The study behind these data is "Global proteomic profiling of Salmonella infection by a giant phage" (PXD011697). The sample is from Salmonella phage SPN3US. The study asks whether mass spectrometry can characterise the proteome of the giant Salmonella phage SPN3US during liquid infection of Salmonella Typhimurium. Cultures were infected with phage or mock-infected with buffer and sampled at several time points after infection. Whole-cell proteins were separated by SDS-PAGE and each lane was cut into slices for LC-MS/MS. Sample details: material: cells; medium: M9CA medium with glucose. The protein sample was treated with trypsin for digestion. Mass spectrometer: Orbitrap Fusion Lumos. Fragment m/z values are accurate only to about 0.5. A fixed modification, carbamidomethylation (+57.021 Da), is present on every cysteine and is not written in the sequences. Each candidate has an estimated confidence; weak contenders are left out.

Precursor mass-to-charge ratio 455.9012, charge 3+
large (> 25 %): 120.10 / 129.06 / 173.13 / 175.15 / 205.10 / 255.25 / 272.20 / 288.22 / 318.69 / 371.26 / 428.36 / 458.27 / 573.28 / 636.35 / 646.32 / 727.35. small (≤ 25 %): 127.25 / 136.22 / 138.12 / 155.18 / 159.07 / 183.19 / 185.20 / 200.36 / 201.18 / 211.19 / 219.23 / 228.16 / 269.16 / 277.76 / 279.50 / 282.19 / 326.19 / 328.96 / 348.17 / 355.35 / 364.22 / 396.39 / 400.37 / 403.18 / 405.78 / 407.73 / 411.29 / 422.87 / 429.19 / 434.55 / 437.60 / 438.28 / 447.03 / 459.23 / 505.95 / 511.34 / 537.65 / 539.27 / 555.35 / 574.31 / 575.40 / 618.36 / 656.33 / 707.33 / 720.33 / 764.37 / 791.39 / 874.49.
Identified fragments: 175.15 = y1 +R, 272.20 = y2 +P, 371.26 = y3 +V, 458.27 = y4 +S, 573.28 = y5 +D, 720.33 = y6 +M[Oxidation], 791.39 = y7 +A, 396.39 = y7 2+, 228.16 = b2 +KV, 428.36 = b4 +TV, 575.40 = b5 +M[Oxidation], 288.22 = b5 2+, 646.32 = b6 +A, 211.19 = b2-NH3, 411.29 = b4-NH3, 429.19 = b4 isotope, 459.23 = y4 isotope, 574.31 = y5 isotope
Best match: KVTVM[Oxidation]AM[Oxidation]DSVPR
Confidence: very strong
Modifications: oxidation on M5 and oxidation on M7
Calculated monoisotopic mass: 1364.6792 Da
Precursor error: +1.9 ppm
Intensity explained: 41%
Bonds covered: 9 of 11
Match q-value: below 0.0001
Observed mass: 1364.682 Da
Residues whose order the peaks leave open: K1-V2, T3-V4